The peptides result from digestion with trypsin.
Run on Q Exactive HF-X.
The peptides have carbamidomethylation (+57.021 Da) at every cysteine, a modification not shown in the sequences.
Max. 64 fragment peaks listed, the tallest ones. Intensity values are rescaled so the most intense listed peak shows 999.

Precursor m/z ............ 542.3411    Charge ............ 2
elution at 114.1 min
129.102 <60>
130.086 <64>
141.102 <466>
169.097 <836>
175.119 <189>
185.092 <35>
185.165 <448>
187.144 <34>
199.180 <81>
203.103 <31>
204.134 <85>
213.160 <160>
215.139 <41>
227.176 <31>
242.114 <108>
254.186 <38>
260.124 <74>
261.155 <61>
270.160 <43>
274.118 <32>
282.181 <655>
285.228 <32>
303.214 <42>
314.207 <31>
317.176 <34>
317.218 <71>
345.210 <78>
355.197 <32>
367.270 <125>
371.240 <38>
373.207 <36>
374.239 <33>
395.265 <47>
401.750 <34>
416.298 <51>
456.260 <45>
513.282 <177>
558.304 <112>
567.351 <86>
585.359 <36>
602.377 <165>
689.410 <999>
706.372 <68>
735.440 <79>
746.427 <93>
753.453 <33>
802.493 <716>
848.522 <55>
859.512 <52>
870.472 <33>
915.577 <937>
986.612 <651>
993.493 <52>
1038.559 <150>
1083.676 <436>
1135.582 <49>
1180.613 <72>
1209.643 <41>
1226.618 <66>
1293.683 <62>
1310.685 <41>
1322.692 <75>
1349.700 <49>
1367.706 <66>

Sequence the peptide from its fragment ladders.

The neutral mass calculated from the precursor m/z 542.3411 and charge 2+ is 1082.668 Da.

y series from the C-terminal end, starting value H2O + H+ (19.018):
y1 175.119: +156.101 = R
y2 303.214: +128.095 = K
y3 416.298: +113.084 = L/I
y4 602.377: +186.079 = W
y5 689.410: +87.033 = S
y6 802.493: +113.083 = L/I
y7 915.577: +113.084 = L/I
y8 986.612: +71.035 = A
Interval from the last y ion to the full peptide (MH+): 97.06 = P

b-ion series, N-terminus onward, starting at 1.007 (a proton):
b2 169.097: +168.090 = a gap (could be A + P, in either order)
b3 282.181: +113.084 = L/I
b4 395.265: +113.084 = L/I

The assignment is PALISWIKR, and calculation gives its mass as 1082.660 Da. Note that the steps do not separate L from I.

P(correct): 0.90
Peak annotations: {"689.41": "y5", "915.58": "y7", "169.10": "b2", "802.49": "y6", "282.18": "b3", "986.61": "y8", "141.10": "a2", "175.12": "y1", "602.38": "y4", "367.27": "a4", "199.18": "int LI-CO", "345.21": "y5(2+)", "416.30": "y3", "395.27": "b4", "303.21": "y2", "254.19": "a3", "401.75": "y6(2+)", "274.12": "int SW", "314.21": "int LIS", "227.18": "int LI"}